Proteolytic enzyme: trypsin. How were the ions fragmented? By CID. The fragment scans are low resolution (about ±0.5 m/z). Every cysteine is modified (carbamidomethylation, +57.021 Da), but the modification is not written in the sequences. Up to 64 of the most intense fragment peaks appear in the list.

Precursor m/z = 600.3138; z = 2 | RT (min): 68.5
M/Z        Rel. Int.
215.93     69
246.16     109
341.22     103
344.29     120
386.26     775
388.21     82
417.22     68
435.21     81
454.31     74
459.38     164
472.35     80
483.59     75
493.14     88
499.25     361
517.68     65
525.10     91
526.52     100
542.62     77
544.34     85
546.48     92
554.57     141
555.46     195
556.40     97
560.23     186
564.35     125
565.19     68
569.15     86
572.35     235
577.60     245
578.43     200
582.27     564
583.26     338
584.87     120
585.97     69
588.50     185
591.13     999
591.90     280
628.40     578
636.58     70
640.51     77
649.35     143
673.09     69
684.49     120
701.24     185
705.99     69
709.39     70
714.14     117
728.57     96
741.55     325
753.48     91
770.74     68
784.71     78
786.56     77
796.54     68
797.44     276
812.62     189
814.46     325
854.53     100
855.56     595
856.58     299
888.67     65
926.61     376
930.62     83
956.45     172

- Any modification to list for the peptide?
  No, none to report.

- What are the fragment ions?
  386.26 [y3 +PNR], 499.25 [y4 +I], 628.40 [y5 +E], 741.55 [y6 +L], 812.62 [y7 +A], 926.61 [y8 +N], 388.21 [b3 +CLN], 459.38 [b4 +A], 572.35 [b5 +L], 701.24 [b6 +E], 814.46 [b7 +I], 796.54 [b7-H2O], 797.44 [b7-NH3], 246.16 [a2], 786.56 [a7], 591.13 [p-H2O^2+]

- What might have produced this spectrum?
  CLNALEIPNR - 99%